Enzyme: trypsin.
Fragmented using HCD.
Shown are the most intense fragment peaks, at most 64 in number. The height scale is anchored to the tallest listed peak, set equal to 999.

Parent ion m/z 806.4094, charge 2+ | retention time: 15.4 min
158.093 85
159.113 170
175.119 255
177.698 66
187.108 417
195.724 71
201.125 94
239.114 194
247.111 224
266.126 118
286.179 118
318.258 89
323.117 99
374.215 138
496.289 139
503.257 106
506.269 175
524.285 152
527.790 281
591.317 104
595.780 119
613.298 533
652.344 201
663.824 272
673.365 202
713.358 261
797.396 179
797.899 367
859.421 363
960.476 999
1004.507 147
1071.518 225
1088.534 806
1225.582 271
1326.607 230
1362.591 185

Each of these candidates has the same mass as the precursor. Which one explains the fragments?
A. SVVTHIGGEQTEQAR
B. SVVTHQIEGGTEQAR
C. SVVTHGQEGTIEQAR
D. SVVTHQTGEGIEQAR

D
Matched b and y fragment ions: 11 for A, 13 for B, 11 for C and 15 for D.

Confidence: confident, 99%
Assigned peaks: y1 = 175.119, y3 = 374.215, y4 = 503.257, y6 = 673.365, y8 = 859.421, y9 = 960.476, y10 = 1088.534, y11 = 1225.582, y11++ = 613.298, y12++ = 663.824, y13++ = 713.358, b2 = 187.108, b3 = 286.179, b5 = 524.285, b6 = 652.344, y1-NH3 = 158.093, y10-NH3 = 1071.518, b5-H2O = 506.269, a2 = 159.113, a5 = 496.289, precursor-H2O++ = 797.396, precursor-NH3++ = 797.899, int(VT) = 201.125, int(TH) = 239.114, int(HQ) = 266.126